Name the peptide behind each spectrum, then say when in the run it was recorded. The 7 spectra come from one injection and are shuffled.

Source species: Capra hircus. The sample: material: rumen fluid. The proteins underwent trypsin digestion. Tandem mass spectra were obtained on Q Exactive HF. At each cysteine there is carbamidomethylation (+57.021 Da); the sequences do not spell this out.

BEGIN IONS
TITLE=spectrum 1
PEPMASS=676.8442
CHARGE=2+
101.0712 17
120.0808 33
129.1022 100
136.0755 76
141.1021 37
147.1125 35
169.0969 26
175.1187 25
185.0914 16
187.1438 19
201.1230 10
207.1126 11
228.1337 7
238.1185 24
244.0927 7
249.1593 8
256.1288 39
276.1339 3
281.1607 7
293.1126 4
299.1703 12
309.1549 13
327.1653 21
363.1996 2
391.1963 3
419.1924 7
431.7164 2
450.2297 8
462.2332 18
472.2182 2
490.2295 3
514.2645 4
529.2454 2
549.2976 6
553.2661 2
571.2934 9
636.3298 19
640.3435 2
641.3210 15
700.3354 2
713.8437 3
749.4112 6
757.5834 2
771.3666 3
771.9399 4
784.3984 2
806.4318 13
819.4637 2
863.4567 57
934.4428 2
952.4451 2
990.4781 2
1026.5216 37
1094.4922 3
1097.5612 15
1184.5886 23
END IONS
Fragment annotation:
175.1187: y1+ +R
363.1996: y3+ +ST
450.2297: y4+ +S
549.2976: y5+ +V
636.3298: y6+ +S
749.4112: y7+ +L
806.4318: y8+ +G
863.4567: y9+ +G
1026.5216: y10+ +Y
1097.5612: y11+ +A
1184.5886: y12+ +S
641.3210: y13++ +P
169.0969: b2+ +AP
256.1288: b3+ +S
327.1653: b4+ +A
490.2295: b5+ +Y
990.4781: b11+
238.1185: b3-H2O+
309.1549: b4-H2O+
472.2182: b5-H2O+
529.2454: b6-H2O+
141.1021: a2+
228.1337: a3+
299.1703: a4+
462.2332: a5+
185.0914: int(PS)
201.1230: int(LS)
391.1963: int(YGGL)
419.1924: int(PSAY)
136.0755: imm(Y)
Assignment: APSAYGGLSVSSTR
Match confidence: confident
Next best: none in contention
tR = 26.3 min

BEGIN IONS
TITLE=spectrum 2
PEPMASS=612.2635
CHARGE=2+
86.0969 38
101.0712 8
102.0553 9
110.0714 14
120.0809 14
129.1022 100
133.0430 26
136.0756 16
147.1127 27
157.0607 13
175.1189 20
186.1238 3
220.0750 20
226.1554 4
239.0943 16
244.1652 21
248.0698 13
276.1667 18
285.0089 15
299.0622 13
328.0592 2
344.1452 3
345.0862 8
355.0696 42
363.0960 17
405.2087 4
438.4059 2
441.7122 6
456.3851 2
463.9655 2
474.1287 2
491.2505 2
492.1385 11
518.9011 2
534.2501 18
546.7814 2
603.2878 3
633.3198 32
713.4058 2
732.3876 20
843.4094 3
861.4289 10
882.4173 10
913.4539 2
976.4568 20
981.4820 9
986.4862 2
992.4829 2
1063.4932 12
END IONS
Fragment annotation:
175.1189: y1+ +R
276.1667: y2+ +T
405.2087: y3+ +E
534.2501: y4+ +E
633.3198: y5+ +V
732.3876: y6+ +V
861.4289: y7+ +E
976.4568: y8+ +D
1063.4932: y9+ +S
248.0698: b2+ +CS
363.0960: b3+ +D
492.1385: b4+ +E
345.0862: b3-H2O+
474.1287: b4-H2O+
133.0430: a1+
220.0750: a2+
344.1452: int(DEV)
102.0553: imm(E)
Assignment: CSDEVVEETR
Match confidence: confident
Next best: none in contention
tR = 16.0 min

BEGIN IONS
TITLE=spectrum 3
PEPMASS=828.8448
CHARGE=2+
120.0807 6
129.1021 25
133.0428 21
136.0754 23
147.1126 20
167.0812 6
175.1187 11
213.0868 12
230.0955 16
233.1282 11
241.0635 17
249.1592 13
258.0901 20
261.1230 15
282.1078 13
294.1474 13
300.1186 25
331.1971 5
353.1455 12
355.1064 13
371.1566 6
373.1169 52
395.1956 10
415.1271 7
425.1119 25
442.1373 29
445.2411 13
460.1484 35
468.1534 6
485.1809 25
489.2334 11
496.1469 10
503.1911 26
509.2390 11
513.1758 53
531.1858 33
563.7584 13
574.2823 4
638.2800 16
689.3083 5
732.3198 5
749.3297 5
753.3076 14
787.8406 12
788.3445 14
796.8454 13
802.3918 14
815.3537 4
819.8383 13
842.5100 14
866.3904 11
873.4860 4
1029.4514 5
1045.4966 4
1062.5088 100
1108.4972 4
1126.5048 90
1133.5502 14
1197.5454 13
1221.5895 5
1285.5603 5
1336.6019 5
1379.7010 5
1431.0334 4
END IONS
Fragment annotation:
147.1126: y1+ +K
294.1474: y2+ +M[Oxidation]
395.1956: y3+ +T
509.2390: y4+ +N
638.2800: y5+ +E
753.3076: y6+ +D
866.3904: y7+ +L
1029.4514: y8+ +Y
1126.5048: y9+ +P
563.7584: y9++
1197.5454: y10+ +A
258.0901: b2+ +CP
373.1169: b3+ +D
460.1484: b4+ +S
531.1858: b5+ +A
129.1021: y1-H2O+
331.1971: y3-CH4SO+
445.2411: y4-CH4SO+
574.2823: y5-CH4SO+
689.3083: y6-CH4SO+
802.3918: y7-CH4SO+
1062.5088: y9-CH4SO+
1108.4972: y9-H2O+
1133.5502: y10-CH4SO+
355.1064: b3-H2O+
442.1373: b4-H2O+
513.1758: b5-H2O+
133.0428: a1+
230.0955: a2+
503.1911: a5+
796.8454: precursor-CH4SO++
819.8383: precursor-H2O++
213.0868: int(PD)
233.1282: int(PY-CO)
261.1230: int(PY)
282.1078: int(PDS-H2O)
300.1186: int(PDS)
371.1566: int(PDSA)
489.2334: int(PYLD)
732.3198: int(PYLDEN)
136.0754: imm(Y)
Assignment: CPDSAPYLDENTM[Oxidation]K
Match confidence: confident
Next best: none in contention
tR = 24.7 min

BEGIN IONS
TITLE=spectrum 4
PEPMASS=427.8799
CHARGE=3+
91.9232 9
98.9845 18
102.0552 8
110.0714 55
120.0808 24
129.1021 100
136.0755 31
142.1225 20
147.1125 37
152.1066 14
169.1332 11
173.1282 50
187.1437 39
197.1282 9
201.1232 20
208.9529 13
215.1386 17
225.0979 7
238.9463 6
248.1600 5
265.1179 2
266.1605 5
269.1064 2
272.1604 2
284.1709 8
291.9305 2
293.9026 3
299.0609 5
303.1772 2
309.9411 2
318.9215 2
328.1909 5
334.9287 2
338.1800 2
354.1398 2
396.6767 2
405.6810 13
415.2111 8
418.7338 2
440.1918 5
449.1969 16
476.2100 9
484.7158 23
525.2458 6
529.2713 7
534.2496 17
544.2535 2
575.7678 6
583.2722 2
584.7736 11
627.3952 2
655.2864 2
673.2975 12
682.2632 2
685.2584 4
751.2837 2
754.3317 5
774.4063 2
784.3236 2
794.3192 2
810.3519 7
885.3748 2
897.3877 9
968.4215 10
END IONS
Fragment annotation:
147.1125: y1+ +K
284.1709: y2+ +H
415.2111: y3+ +M
544.2535: y4+ +E
673.2975: y5+ +E
810.3519: y6+ +H
405.6810: y6++
897.3877: y7+ +S
449.1969: y7++
968.4215: y8+ +A
484.7158: y8++
534.2496: y9++ +V
584.7736: y10++ +T
215.1386: b2+ +LT
129.1021: y1-H2O+
266.1605: y2-H2O+
655.2864: y5-H2O+
396.6767: y6-H2O++
440.1918: y7-H2O++
525.2458: y9-H2O++
575.7678: y10-H2O++
197.1282: b2-H2O+
187.1437: a2+
173.1282: int(TV-CO)
201.1232: int(TV)
225.0979: int(SH)
269.1064: int(MH)
272.1604: int(TVA)
354.1398: int(SHE)
102.0552: imm(E)
110.0714: imm(H)
Assignment: LTVASHEEMHK
Match confidence: confident
Next best: none in contention
tR = 13.5 min

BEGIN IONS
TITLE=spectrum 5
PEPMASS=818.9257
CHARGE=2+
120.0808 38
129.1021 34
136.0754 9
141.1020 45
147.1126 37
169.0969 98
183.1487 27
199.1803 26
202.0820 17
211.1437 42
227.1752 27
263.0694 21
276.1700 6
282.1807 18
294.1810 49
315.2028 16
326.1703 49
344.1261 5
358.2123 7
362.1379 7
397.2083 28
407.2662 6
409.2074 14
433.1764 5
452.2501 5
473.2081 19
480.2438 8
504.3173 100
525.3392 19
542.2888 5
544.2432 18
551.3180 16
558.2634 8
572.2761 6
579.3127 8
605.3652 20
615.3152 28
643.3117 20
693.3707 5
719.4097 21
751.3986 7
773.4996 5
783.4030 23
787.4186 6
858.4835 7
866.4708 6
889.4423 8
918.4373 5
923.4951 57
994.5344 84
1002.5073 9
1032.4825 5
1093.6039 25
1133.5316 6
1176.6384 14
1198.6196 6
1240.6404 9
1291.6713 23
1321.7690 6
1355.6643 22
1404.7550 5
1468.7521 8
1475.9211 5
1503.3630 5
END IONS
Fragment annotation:
147.1126: y1+ +K
294.1810: y2+ +F
407.2662: y3+ +L
504.3173: y4+ +P
605.3652: y5+ +T
719.4097: y6+ +N
866.4708: y7+ +F
923.4951: y8+ +G
994.5344: y9+ +A
1093.6039: y10+ +V
1240.6404: y11+ +M[Oxidation]
1355.6643: y12+ +D
1468.7521: y13+ +L
783.4030: y14++ +P
169.0969: b2+ +AP
282.1807: b3+ +L
397.2083: b4+ +D
544.2432: b5+ +M[Oxidation]
643.3117: b6+ +V
918.4373: b9+ +AGF
1032.4825: b10+ +N
1133.5316: b11+ +T
129.1021: y1-H2O+
276.1700: y2-H2O+
1176.6384: y11-CH4SO+
1291.6713: y12-CH4SO+
1404.7550: y13-CH4SO+
480.2438: b5-CH4SO+
579.3127: b6-CH4SO+
141.1020: a2+
615.3152: a6+
183.1487: int(PL-CO)
211.1437: int(PL)
263.0694: int(DM[Oxidation])
326.1703: int(PLD)
358.2123: int(PLF)
362.1379: int(DM[Oxidation]V)
433.1764: int(DM[Oxidation]VA)
473.2081: int(PLDM[Oxidation])
572.2761: int(PLDM[Oxidation]V)
120.0808: imm(F)
Assignment: APLDM[Oxidation]VAGFNTPLFK
Match confidence: confident
Next best: none in contention
tR = 68.0 min

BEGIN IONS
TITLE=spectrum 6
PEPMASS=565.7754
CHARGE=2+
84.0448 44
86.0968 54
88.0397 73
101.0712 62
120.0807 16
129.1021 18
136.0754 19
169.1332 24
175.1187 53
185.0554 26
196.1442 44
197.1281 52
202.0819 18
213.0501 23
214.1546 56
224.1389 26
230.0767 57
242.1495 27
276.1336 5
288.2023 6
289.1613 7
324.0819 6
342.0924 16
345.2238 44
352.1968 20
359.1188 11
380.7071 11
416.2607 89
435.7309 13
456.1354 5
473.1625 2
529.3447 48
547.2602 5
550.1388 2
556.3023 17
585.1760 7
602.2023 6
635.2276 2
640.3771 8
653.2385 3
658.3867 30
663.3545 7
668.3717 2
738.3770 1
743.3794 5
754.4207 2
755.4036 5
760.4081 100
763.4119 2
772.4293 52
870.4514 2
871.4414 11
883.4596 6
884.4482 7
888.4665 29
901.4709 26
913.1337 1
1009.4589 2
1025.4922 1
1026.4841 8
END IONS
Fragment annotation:
175.1187: y1+ +R
288.2023: y2+ +I
345.2238: y3+ +G
416.2607: y4+ +A
529.3447: y5+ +I
658.3867: y6+ +E
772.4293: y7+ +N
901.4709: y8+ +E
230.0767: b2+ +DN
359.1188: b3+ +E
473.1625: b4+ +N
602.2023: b5+ +E
640.3771: y6-H2O+
754.4207: y7-H2O+
755.4036: y7-NH3+
883.4596: y8-H2O+
884.4482: y8-NH3+
213.0501: b2-NH3+
342.0924: b3-NH3+
456.1354: b4-NH3+
585.1760: b5-NH3+
88.0397: a1+
202.0819: a2+
242.1495: int(IAG)
84.0448: imm(E-H2O)
86.0968: imm(L/I)
Assignment: DNENEIAGIR
Match confidence: confident
Next best: none in contention
tR = 25.0 min

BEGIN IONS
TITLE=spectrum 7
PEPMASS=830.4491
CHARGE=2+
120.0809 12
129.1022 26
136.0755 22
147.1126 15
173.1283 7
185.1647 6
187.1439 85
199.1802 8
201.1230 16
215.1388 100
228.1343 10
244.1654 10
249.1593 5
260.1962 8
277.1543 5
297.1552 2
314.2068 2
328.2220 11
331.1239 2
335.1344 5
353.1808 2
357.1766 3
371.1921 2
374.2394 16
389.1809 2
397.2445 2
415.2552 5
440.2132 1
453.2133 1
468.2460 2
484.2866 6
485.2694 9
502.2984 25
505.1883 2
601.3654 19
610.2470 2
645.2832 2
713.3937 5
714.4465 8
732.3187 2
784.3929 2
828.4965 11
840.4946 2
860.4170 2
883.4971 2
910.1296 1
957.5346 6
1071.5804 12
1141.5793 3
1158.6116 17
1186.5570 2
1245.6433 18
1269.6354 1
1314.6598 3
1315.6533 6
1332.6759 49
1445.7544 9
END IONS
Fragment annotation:
147.1126: y1+ +K
260.1962: y2+ +L
374.2394: y3+ +N
502.2984: y4+ +Q
601.3654: y5+ +V
714.4465: y6+ +L
828.4965: y7+ +N
957.5346: y8+ +E
1071.5804: y9+ +N
1245.6433: y11+ +SS
1332.6759: y12+ +S
1445.7544: y13+ +I
215.1388: b2+ +TL
328.2220: b3+ +I
415.2552: b4+ +S
129.1022: y1-H2O+
484.2866: y4-H2O+
485.2694: y4-NH3+
1314.6598: y12-H2O+
1315.6533: y12-NH3+
397.2445: b4-H2O+
1141.5793: b11-NH3+
1269.6354: b12-NH3+
187.1439: a2+
173.1283: int(IS-CO)
201.1230: int(IS)
228.1343: int(NL)
314.2068: int(LIS)
331.1239: int(SNE)
357.1766: int(ENL)
Assignment: TLISSSNENLVQNLK
Match confidence: confident
Next best: none in contention
tR = 43.6 min